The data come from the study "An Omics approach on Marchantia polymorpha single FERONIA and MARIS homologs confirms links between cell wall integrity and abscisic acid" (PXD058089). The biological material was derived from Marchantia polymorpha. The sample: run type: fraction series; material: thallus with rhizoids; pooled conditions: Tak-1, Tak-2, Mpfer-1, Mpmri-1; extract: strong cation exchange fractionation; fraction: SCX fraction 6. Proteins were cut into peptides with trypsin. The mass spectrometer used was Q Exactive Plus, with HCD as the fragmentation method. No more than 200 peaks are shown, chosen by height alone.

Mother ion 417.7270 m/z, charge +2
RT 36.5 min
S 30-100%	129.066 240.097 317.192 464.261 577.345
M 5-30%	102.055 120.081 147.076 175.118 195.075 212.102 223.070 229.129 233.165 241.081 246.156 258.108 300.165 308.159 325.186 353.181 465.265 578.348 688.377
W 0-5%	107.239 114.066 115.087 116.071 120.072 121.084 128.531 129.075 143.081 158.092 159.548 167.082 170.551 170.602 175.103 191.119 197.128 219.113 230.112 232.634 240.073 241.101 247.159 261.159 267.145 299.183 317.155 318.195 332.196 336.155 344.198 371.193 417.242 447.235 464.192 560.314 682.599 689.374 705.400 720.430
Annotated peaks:
m/z 464.261: y4
m/z 577.345: y5
m/z 317.192: y3
m/z 240.097: b2-H2O
m/z 120.081: imm. F
m/z 175.118: y1
m/z 258.108: b2
m/z 246.156: y2
m/z 465.265: y4 M+1
m/z 578.348: y5 M+1
m/z 102.055: a1
m/z 353.181: b3-H2O
m/z 229.129: y2-NH3
m/z 688.377: y6-NH3
m/z 241.081: b2-NH3
m/z 233.165: int(IF-CO)
m/z 300.165: y3-NH3
m/z 232.634: y4 2+
m/z 158.092: y1-NH3
m/z 261.159: int(IF)
m/z 318.195: y3 M+1
m/z 447.235: y4-NH3
m/z 332.196: int(IFA)
m/z 705.400: y6
m/z 219.113: int(FA)
m/z 241.101: b2-H2O M+1
m/z 560.314: y5-NH3
m/z 247.159: y2 M+1
m/z 230.112: a2
m/z 115.087: int(AA-CO)
m/z 143.081: int(AA)
m/z 371.193: b3
m/z 299.183: y3-H2O
m/z 191.119: int(FA-CO)
m/z 121.084: imm. F M+1
Sequence: EQIFAAR
Estimated probability: 0.99
Close rivals: none in contention
PTMs: none; Molecular formula: C37H59N11O11; Monoisotopic mass: 833.4396 Da; Bond coverage: 6 of 6; Neutral mass: 833.439 Da; Stretches of unproven order: none